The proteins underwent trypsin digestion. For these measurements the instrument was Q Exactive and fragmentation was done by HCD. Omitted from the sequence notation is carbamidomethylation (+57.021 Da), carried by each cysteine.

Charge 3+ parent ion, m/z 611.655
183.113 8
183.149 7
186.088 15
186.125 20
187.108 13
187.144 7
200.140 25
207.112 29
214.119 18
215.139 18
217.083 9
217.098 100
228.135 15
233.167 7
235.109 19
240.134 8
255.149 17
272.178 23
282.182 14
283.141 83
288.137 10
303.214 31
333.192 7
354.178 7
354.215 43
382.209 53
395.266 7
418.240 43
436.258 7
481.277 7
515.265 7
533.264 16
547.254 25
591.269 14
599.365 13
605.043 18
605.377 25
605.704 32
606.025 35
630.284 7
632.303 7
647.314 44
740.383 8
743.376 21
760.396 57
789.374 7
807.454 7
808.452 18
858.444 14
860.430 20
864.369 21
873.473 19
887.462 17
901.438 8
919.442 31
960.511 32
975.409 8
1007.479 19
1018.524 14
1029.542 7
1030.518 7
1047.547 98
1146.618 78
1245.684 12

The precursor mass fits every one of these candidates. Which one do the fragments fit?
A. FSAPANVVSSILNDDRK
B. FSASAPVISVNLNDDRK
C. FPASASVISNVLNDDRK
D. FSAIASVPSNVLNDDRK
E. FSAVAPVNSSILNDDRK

A fits best. The b and y ions that match come to 11 for A, 6 for B, 5 for C, 6 for D and 9 for E.

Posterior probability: 0.99
Fragment assignments: internal-AN 186.088, internal-NV-CO 186.125, internal-VS 187.108, internal-LN-CO 200.140, a2 207.112, internal-NV 214.119, b2-H2O 217.098, internal-LN 228.135, b2 235.109, internal-APA 240.134, internal-PAN 283.141, b3-H2O 288.137, y2 303.214, internal-APAN 354.178, internal-PANV 382.209, y3 418.240, internal-PANVV 481.277, y4-H2O 515.265, y4 533.264, y5-NH3 630.284, y5 647.314, y6-NH3 743.376, y6 760.396, y7 873.473, y8 960.511, y9-H2O 1029.542, y9-NH3 1030.518, y9 1047.547, y10 1146.618, y11 1245.684